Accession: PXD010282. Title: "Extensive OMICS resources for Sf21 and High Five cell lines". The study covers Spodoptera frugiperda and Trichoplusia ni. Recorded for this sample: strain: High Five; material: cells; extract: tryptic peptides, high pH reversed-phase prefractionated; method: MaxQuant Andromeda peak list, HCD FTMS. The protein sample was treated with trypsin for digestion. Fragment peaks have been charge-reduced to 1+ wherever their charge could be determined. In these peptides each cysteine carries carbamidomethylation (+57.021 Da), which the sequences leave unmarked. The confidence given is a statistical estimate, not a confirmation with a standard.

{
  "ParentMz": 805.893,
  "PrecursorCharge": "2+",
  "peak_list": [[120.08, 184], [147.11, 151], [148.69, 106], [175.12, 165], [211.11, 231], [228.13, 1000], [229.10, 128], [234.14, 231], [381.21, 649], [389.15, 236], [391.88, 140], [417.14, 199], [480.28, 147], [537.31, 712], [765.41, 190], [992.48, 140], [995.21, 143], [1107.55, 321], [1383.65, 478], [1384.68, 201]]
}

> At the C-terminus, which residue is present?
The residue is lysine (K).

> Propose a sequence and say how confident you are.
VQFENNNEVGVFSK (0.99)

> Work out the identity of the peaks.
147.11 (y1), 234.14 (y2), 381.21 (y3), 480.28 (y4), 537.31 (y5), 765.41 (y7), 1107.55 (y10), 1383.65 (y12), 228.13 (b2), 211.11 (b2-NH3), 120.08 (immonium F)

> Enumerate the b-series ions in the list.
b2.

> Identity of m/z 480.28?
You are looking at y4 at m/z 480.28, which corresponds to the last 4 residues (VFSK), charge 1+.

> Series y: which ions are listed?
y1, y2, y3, y4, y5, y7, y10 and y12.